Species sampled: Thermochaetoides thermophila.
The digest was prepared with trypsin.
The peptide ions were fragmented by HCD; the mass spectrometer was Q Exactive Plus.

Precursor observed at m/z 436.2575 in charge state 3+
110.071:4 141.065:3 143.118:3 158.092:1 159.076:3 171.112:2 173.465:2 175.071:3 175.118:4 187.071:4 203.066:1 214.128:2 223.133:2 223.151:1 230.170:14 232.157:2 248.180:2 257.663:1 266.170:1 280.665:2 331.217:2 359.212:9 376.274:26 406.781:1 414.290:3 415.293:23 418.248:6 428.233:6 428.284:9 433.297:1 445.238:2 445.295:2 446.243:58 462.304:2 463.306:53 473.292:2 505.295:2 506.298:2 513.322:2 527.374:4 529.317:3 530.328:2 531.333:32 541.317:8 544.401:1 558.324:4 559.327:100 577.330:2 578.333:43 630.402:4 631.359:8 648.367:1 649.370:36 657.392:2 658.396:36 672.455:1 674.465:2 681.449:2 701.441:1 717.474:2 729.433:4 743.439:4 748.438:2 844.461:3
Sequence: (tmt)-ESIVADSK(tmt) (0.99)
Modifications: a TMT 6/10/11-plex tag on the N-terminus and a TMT 6/10/11-plex tag on K8
Mass error: -3.0 ppm
Share of listed intensity explained: 82%
Protein match: Metalloendopeptidase-like protein (CTHT_0036690, G0S7K9)
Protein positions: 19-26
Species: Chaetomium thermophilum
Precursor neutral mass: 1305.751 Da
Order taken from the database: none
Labelled peaks:
mz,ion
376.27,y1+
463.31,y2+
232.16,y2++
578.33,y3+
649.37,y4+
748.44,y5+
359.21,b1+
446.24,b2+
559.33,b3+
658.40,b4+
729.43,b5+
844.46,b6+
445.30,y2-H2O+
223.15,y2-H2O++
280.67,y3-H2O++
631.36,y4-H2O+
428.23,b2-H2O+
541.32,b3-H2O+
331.22,a1+
418.25,a2+
531.33,a3+
630.40,a4+
701.44,a5+
143.12,int(VA-CO)
159.08,int(AD-CO)
171.11,int(VA)
175.07,int(DS-CO)
187.07,int(AD)
203.07,int(DS)
230.17,intact tag